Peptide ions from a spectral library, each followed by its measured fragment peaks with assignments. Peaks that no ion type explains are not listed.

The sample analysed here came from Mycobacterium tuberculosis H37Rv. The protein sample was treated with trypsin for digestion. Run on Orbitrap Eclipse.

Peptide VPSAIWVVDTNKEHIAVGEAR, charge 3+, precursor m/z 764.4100
175.119  0.43 "y_1"
238.120  0.46 "internal PSA-18"
246.157  0.84 "y_2"
256.129  0.51 "internal PSA"
341.219  0.44 "internal IAVG"
355.200  0.57 "b_4"
369.213  0.55 "internal PSAI"
555.299  0.30 "y_10^2+"
602.329  0.90 "y_6"
662.846  0.31 "y_12^2+"
715.411  0.49 "y_7"
720.361  0.55 "y_13^2+"
769.905  0.32 "y_14^2+"
770.404  0.56 "y_14^2+ 13C"
819.429  0.53 "y_15^2+"
852.470  0.69 "y_8"
912.475  0.82 "y_16^2+"
912.975  1.00 "y_16^2+ 13C"
981.505  0.55 "y_9"
Confidence: very high